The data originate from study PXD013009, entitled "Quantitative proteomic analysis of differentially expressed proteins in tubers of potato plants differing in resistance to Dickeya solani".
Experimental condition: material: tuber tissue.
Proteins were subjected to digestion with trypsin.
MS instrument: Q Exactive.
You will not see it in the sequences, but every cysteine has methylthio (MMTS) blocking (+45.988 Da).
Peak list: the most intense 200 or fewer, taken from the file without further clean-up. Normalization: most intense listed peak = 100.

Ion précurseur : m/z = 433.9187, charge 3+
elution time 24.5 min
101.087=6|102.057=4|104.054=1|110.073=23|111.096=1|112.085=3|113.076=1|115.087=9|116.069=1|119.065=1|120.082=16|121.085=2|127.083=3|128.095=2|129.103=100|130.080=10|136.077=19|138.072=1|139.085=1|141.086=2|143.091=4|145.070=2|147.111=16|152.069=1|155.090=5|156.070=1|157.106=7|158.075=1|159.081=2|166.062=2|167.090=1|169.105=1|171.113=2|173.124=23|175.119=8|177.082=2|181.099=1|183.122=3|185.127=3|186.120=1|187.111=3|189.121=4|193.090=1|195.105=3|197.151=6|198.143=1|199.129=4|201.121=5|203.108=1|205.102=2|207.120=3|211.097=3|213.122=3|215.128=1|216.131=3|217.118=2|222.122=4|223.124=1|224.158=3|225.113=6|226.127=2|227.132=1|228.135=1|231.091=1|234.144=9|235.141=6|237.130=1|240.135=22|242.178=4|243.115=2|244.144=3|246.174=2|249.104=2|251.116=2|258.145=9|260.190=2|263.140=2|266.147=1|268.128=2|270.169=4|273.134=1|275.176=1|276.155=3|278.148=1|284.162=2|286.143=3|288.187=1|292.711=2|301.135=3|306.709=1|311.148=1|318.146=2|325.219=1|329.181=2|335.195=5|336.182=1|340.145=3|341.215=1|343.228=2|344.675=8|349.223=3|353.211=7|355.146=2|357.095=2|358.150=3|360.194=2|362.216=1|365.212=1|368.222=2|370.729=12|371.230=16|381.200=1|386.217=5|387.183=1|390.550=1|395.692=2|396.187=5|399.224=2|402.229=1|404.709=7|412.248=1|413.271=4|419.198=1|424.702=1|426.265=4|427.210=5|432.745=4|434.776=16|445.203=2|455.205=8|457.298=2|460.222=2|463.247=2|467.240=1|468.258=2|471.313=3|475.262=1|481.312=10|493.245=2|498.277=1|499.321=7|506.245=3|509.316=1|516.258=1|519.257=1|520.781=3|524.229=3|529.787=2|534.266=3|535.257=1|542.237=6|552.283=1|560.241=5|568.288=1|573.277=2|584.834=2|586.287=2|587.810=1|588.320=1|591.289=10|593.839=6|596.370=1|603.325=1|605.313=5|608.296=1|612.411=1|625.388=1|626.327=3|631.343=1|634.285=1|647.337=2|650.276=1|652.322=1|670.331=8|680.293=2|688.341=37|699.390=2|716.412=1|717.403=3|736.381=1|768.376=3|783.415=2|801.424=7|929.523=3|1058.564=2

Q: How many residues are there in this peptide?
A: 11 residues in total.

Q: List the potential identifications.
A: IKEKLPGYHSK (confidence 99%)

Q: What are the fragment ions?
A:
147.111 y1
234.144 y2
534.266 y4
591.289 y5
688.341 y6
344.675 y6 2+
801.424 y7
929.523 y8
1058.564 y9
529.787 y9 2+
593.839 y10 2+
371.230 b3
186.120 b3 2+
499.321 b4
612.411 b5
306.709 b5 2+
129.103 y1-H2O
216.131 y2-H2O
217.118 y2-NH3
516.258 y4-H2O
573.277 y5-H2O
670.331 y6-H2O
783.415 y7-H2O
520.781 y9-H2O 2+
584.834 y10-H2O 2+
481.312 b4-H2O
343.228 a3
318.146 int PGY
358.150 int GYH
455.205 int PGYH
542.237 int PGYHS
110.073 H immonium
136.077 Y immonium

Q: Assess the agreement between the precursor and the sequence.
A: m/z calculated: 433.9188. Resulting error: -0.3 ppm.

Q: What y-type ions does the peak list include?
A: y1, y2, y4, y5, y6, y7, y8, y9 and y10.